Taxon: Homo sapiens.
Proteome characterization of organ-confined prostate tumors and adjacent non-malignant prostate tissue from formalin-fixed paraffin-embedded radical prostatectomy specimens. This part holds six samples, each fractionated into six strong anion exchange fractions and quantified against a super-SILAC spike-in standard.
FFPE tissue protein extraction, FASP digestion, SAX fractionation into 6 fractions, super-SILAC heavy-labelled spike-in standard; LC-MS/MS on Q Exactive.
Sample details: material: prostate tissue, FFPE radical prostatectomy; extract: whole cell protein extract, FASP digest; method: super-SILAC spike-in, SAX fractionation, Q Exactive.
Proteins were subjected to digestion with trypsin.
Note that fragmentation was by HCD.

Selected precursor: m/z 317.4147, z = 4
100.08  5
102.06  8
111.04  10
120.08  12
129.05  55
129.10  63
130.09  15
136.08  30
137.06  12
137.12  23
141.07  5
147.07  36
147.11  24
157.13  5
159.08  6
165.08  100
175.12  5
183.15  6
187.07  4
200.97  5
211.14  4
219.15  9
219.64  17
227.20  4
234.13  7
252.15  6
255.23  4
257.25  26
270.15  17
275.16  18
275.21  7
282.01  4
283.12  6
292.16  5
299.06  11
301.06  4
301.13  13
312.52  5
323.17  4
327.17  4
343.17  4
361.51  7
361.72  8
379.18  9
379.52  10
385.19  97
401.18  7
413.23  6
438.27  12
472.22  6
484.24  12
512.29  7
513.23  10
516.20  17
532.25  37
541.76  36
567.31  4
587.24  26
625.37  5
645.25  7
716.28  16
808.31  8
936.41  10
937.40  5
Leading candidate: IADREDEYKK (confidence 0.99)
Explained intensity: 41%
Backbone bonds with an ion: 7 of 9
Protein: Splicing factor 3B subunit 1 (SF3B1, O75533)
Residues whose order the peaks leave open: R4-D6
Peak annotations: y1 (147.11), y2 (275.21), y3 (438.27), y3^2 (219.64), y4 (567.31), y7^2 (484.24), y7^3 (323.17), y8^2 (541.76), y8^3 (361.51), y9^3 (385.19), y1-H2O (129.10), y1-NH3 (130.09), y4-H2O^2 (275.16), a2 (157.13), internal ADR (343.17), internal DRE (401.18), internal ADRE (472.22), internal DRED (516.20), Imm-E (102.06), Imm-Y (136.08)